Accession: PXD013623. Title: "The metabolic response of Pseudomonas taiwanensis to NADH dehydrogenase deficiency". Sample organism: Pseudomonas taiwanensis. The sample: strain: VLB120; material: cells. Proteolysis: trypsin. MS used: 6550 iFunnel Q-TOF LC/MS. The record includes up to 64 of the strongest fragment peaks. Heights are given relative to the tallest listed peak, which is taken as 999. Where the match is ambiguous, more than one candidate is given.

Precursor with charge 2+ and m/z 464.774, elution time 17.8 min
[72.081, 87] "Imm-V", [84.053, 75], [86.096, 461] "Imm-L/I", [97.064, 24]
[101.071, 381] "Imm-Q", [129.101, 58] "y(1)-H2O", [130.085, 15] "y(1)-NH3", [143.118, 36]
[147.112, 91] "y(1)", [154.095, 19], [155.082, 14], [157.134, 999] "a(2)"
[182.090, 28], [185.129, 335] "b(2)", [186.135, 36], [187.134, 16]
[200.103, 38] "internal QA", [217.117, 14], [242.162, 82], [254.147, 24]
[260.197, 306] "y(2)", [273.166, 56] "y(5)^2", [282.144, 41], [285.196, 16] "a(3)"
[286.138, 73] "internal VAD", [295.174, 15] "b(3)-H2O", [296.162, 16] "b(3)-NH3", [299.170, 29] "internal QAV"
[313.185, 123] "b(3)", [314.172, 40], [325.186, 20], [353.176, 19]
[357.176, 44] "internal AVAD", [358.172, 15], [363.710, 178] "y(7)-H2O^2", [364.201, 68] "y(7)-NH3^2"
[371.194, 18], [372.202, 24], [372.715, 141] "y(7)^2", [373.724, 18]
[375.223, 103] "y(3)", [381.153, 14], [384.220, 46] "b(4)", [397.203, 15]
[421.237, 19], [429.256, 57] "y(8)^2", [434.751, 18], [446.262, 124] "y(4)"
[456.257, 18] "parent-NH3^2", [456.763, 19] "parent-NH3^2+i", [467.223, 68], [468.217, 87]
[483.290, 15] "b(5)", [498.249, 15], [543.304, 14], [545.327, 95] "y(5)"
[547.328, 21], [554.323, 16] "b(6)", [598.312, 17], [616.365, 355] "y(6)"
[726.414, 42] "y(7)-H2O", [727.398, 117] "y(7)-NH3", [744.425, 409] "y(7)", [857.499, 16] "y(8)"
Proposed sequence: ALQAVADLK
Confidence: near certain, 99%
Molecular formula: C41H73N11O13 | Calculated monoisotopic mass: 927.5389 Da | Bonds covered: 8 of 8 | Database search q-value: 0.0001 | Protein match: Chaperonin GroEL (groL, A0ABR6V974) | Protein positions: 422-430